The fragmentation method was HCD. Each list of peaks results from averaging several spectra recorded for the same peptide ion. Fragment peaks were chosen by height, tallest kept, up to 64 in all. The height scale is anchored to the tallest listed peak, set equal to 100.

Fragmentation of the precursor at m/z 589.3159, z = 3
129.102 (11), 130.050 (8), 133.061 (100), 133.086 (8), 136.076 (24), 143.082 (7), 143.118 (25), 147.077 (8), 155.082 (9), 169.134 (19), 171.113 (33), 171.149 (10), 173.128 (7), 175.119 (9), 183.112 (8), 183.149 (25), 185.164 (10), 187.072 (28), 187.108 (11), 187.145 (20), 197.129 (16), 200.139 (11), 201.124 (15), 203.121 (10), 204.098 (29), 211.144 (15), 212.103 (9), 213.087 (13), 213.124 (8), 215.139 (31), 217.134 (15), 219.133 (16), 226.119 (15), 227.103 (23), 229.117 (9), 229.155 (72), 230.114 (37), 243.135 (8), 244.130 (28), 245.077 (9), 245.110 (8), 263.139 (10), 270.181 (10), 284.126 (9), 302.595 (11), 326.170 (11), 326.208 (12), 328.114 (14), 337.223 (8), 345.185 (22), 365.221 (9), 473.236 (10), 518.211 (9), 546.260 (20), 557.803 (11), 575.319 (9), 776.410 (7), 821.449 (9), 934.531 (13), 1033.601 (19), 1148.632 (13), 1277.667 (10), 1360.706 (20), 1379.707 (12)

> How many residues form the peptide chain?
It contains 17 residues.

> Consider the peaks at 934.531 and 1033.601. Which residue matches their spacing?
The gap is 99.070, which matches valine (V), residue mass 99.068.

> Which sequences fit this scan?
VAVTELAHIVDETLAAN
ID confidence: 99%

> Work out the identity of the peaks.
133.06 y1
204.10 y2
171.11 b2
270.18 b3
821.45 b8
934.53 b9
1033.60 b10
1148.63 b11
1277.67 b12
187.07 y2-17
1360.71 b13-18
143.12 a2

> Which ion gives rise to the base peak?
m/z 133.061: y1, the last residue (N), charge 1+.